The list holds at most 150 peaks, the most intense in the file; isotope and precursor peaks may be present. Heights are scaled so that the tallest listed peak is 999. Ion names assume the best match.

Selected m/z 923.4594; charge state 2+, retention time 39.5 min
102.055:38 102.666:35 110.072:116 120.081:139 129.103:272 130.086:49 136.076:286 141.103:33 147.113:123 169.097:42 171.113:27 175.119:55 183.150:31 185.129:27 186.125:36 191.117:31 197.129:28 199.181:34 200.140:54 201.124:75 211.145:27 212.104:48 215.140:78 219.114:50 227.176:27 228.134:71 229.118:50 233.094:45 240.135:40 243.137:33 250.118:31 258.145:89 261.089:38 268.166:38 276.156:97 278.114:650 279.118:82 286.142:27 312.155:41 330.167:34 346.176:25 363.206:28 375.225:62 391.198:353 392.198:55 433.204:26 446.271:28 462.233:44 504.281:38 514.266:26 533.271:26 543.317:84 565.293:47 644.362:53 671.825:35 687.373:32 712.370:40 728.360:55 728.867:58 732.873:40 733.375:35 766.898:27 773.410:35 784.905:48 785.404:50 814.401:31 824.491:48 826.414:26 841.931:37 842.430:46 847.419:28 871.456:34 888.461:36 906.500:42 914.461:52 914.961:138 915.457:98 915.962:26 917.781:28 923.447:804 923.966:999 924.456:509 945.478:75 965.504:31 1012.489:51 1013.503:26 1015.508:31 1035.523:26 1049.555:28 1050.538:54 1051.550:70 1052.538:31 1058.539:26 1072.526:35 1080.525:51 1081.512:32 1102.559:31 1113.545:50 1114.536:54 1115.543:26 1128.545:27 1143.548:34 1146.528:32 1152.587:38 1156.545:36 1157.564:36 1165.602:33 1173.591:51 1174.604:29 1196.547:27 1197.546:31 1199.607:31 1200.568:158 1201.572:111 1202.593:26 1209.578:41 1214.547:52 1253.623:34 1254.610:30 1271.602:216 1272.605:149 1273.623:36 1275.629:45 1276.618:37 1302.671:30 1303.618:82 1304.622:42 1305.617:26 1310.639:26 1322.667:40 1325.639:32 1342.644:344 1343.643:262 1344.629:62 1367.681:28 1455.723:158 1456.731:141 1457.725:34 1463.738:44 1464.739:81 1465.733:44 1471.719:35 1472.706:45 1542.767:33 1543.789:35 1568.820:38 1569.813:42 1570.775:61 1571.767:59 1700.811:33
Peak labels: -
What it could be: none found
Measured neutral mass: 1844.904 Da

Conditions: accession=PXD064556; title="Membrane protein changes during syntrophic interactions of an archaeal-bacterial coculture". Species listed for the study: Nitratidesulfovibrio vulgaris str. Hildenborough and Methanococcus maripaludis S2. Experimental condition: treatment: monoculture; material: whole cells; medium: CCMA medium, anaerobic, 37 °C; time: stationary phase. enzyme=trypsin. Mass spectrometer Orbitrap Exploris 480, fragmentation HCD.